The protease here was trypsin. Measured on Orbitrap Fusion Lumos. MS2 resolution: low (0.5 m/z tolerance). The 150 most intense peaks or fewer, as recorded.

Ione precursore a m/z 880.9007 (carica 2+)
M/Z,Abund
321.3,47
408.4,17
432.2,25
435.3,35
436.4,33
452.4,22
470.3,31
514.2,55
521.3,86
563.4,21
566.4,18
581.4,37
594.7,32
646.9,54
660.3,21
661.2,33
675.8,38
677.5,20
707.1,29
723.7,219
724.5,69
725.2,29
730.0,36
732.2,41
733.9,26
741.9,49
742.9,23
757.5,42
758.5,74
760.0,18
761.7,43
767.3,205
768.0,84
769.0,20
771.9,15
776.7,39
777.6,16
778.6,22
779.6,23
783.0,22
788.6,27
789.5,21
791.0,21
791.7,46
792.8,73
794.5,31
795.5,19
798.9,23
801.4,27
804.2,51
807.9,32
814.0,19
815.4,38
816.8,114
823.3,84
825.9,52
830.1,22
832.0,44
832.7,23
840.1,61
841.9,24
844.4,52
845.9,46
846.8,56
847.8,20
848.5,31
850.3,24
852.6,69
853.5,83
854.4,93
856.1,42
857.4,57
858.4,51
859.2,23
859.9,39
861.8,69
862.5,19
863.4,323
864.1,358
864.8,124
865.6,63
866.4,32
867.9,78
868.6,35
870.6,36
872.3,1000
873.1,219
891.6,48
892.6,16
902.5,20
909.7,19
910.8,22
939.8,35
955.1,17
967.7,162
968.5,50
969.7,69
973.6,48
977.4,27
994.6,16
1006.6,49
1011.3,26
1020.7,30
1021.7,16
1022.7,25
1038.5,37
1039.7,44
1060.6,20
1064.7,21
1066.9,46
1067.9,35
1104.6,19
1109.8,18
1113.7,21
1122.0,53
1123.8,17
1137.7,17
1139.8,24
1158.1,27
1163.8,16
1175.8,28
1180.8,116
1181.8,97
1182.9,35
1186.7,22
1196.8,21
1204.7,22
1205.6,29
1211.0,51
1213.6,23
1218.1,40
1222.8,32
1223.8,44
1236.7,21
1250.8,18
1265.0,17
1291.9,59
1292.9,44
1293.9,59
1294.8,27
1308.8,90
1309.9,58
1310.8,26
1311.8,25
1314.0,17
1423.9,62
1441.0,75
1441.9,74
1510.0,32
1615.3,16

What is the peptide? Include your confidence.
{"EVSHQNVDETTAESSK": "99%"}

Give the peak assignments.
precursor-H2O^2: 872.3
y7 or y13^2: 723.7
y14^2: 767.3
y9: 967.7
y11: 1180.8
y15^2: 816.8
y11 M+1: 1181.8
y12: 1308.8
y5: 521.3
y8: 852.6
y12 M+1: 1309.9
y9 M+1: 968.5
b8-H2O: 891.6
y3: 321.3
b11-NH3: 1223.8
b7-H2O: 776.7
b9: 1038.5
b5: 581.4
b4-H2O: 435.3
b11-H2O: 1222.8
b7: 794.5
b9-H2O: 1020.7
b10: 1139.8
b5-H2O: 563.4
b7 M+1: 795.5